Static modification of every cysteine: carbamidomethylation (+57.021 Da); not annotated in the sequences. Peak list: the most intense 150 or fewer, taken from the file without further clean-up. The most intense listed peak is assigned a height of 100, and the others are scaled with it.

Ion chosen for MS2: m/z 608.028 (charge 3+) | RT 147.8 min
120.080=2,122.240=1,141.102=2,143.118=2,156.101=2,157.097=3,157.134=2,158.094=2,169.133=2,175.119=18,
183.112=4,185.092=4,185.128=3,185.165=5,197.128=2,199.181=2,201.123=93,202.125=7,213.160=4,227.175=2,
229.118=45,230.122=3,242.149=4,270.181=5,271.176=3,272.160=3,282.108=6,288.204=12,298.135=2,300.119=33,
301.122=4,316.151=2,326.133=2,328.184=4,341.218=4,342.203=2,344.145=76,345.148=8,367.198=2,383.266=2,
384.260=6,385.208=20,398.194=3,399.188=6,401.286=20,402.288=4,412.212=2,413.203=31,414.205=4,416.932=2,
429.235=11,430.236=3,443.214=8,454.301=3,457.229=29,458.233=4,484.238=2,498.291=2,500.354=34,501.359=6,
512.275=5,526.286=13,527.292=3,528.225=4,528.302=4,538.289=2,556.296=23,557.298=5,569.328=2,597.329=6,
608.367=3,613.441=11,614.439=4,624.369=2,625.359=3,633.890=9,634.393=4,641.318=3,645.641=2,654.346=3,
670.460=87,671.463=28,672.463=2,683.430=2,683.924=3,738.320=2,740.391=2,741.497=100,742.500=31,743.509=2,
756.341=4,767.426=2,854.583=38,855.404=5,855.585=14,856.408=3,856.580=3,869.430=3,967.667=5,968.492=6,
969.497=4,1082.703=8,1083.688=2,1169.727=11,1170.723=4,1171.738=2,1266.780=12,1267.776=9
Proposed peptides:
1. DLDIVPSDIIAGLVLLR	99%
PTMs: none
Formula: C83H144N20O25
Theoretical neutral mass: 1821.0612 Da
From protein: Diacylglycerol lipase-alpha (Dagla, Q6WQJ1)
Residues: 228-244
Species: Mus musculus
Neutral mass: 1821.062 Da
Residues whose order the peaks leave open: D1-L2, S7-D8
Ion assignments: 157.097 = PS-CO internal, 157.134 = IA-CO internal, 158.094 = y1-NH3, 169.133 = VP-CO internal, 175.119 = y1, 185.092 = PS internal, 185.128 = IA internal, 185.165 = IV-CO internal, 197.128 = VP internal, 199.181 = II-CO internal, 201.123 = a2, 202.125 = a2 13C, 213.160 = IV internal, 227.175 = II internal, 229.118 = b2, 230.122 = b2 13C, 242.149 = IAG internal, 270.181 = GLV internal, 271.176 = y2-NH3, 282.108 = PSD-H2O internal, 288.204 = y2, 300.119 = PSD internal, 301.122 = PSD internal 13C, 316.151 = a3, 326.133 = b3-H2O, 328.184 = DIV internal, 341.218 = AGLV internal, 342.203 = LDI internal, 344.145 = b3, 345.148 = b3 13C, 383.266 = GLVL internal, 384.260 = y3-NH3, 399.188 = VPSD internal, 401.286 = y3, 402.288 = y3 13C, 413.203 = PSDI internal, 414.205 = PSDI internal 13C, 429.235 = a4, 430.236 = a4 13C, 457.229 = b4, 458.233 = b4 13C, 500.354 = y4, 501.359 = y4 13C, 526.286 = PSDII internal, 527.292 = PSDII internal 13C, 528.302 = a5, 538.289 = b5-H2O, 556.296 = b5, 557.298 = b5 13C, 613.441 = y5, 614.439 = y5 13C, 633.890 = y12 2+, 634.393 = y12 2+ 13C, 670.460 = y6, 671.463 = y6 13C, 672.463 = y6 13C2, 683.430 = y13 2+, 741.497 = y7, 742.500 = y7 13C, 743.509 = y7 13C2, 854.583 = y8, 855.404 = b8, 855.585 = y8 13C, 856.408 = b8 13C, 967.667 = y9, 968.492 = b9, 969.497 = b9 13C, 1169.727 = y11, 1170.723 = y11 13C, 1266.780 = y12, 1267.776 = y12 13C

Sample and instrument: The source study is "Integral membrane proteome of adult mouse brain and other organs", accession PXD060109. The analysed material came from Mus musculus. Digestion: trypsin.